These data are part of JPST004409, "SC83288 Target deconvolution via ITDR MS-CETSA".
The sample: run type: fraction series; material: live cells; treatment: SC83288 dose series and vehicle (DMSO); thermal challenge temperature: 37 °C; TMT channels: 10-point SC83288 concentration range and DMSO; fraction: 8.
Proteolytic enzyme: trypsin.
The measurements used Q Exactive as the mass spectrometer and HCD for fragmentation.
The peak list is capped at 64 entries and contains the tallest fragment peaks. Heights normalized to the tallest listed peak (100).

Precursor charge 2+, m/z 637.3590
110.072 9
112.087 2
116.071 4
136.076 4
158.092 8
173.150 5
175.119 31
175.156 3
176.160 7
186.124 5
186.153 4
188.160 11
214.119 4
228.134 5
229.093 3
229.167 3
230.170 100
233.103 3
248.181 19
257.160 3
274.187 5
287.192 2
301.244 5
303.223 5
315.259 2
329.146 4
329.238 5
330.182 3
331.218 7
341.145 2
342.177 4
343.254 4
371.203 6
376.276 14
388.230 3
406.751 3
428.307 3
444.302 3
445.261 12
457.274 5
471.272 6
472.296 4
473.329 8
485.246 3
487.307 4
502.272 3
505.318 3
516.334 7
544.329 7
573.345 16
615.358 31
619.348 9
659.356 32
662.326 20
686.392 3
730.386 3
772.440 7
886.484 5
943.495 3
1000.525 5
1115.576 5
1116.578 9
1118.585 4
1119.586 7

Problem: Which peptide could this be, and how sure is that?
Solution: [+229.1629]-TNVDLNNVR
How sure: 0.99
Competing matches: none in contention

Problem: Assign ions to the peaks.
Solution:
y1 +R: 175.119
y2 +V: 274.187
y3 +N: 388.230
y4 +N: 502.272
y5 +L: 615.358
y6 +D: 730.386
y8 +NV: 943.495
b1 +[+229.1629]-T: 331.218
b2 +N: 445.261
b3 +V: 544.329
b4 +D: 659.356
b5 +L: 772.440
b6 +N: 886.484
b7 +N: 1000.525
y1-NH3: 158.092
y2-NH3: 257.160
y3-NH3: 371.203
y4-NH3: 485.246
a1: 303.223
a3: 516.334
internal-NVD: 329.146
internal-LNN: 342.177
imm. R-NH3: 112.087
intact tag: 230.170

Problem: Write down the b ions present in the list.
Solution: b1, b2, b3, b4, b5, b6 and b7.

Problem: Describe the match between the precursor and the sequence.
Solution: Computed m/z 637.3567, giving +3.6 ppm error.